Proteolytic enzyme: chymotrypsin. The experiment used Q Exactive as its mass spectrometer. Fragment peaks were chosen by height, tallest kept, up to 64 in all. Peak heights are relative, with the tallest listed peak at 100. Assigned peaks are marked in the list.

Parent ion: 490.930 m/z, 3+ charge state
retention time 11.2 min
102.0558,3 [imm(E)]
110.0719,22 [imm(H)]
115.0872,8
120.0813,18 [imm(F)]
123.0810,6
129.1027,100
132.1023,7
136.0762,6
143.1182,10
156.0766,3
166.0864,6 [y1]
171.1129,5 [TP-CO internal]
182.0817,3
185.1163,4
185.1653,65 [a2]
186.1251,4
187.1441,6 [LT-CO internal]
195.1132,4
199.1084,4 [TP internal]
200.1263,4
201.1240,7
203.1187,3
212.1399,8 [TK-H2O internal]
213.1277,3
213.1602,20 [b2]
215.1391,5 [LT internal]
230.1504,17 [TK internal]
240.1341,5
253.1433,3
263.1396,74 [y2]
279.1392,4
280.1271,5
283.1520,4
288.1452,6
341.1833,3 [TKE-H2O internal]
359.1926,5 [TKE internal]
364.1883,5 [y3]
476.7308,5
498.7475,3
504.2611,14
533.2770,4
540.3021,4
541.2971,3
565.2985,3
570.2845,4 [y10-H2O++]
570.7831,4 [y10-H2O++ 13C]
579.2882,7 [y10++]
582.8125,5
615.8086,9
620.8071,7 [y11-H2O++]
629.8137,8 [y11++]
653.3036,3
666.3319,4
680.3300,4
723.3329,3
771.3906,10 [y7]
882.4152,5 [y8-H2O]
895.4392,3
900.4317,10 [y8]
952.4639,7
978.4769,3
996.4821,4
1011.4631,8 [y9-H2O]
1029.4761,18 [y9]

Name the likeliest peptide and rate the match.
- VLTKEEGGRHTPF (99%)

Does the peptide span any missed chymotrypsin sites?
The enzyme failed to cut after L2, giving a count of 1.

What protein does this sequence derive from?
Elongation factor Tu (tufB, A0A0K2G9S8), residues 318 to 330.